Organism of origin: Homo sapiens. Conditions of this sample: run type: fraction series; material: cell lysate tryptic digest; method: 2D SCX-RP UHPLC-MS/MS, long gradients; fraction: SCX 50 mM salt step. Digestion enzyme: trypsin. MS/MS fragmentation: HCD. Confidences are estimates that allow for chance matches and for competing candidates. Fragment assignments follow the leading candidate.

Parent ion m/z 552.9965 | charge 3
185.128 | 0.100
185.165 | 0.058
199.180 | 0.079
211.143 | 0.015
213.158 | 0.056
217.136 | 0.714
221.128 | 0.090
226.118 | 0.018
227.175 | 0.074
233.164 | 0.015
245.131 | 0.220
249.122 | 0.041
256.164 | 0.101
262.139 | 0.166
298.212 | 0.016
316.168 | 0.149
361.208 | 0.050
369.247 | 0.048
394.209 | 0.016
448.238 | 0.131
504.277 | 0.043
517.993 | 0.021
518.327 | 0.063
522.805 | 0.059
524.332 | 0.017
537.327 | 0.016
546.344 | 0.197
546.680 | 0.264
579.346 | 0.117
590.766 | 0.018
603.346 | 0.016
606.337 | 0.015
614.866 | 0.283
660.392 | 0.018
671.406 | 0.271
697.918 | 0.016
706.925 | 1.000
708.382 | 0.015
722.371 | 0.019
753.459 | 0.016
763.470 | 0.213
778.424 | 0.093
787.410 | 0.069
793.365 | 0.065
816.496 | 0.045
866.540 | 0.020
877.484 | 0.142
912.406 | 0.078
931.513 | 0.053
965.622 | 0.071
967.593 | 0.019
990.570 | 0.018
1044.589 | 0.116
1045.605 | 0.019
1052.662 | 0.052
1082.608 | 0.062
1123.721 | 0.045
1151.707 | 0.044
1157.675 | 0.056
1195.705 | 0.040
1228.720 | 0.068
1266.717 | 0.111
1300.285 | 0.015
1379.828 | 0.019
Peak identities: 262.139 y2+ | 361.208 y3+ | 448.238 y4+ | 660.392 y6+ | 816.496 y7+ | 931.513 y8+ | 1044.589 y9+ | 522.805 y9++ | 1157.675 y10+ | 579.346 y10++ | 1228.720 y11+ | 614.866 y11++ | 671.406 y12++ | 706.925 y13++ | 763.470 y14++ | 245.131 b2+ | 316.168 b3+ | 697.918 y13-H2O++ | 217.136 a2+ | 185.128 LA internal | 185.165 IV-CO internal | 199.180 LL-CO internal | 213.158 IV internal | 227.175 LL internal | 256.164 ALA internal | 298.212 LAL internal | 369.247 LALA internal
Candidate sequences:
#1 MLALALLDRIVSVDK: 99%
Modifications: none
Chemical formula: C74H133N19O21S
Calculated mass: 1655.9644 Da
Error: +2.0 ppm
From protein: Nuclear pore complex protein Nup205 (NUP205, Q92621)
Location: 1494-1508
Species: Homo sapiens
Observed mass: 1655.968 Da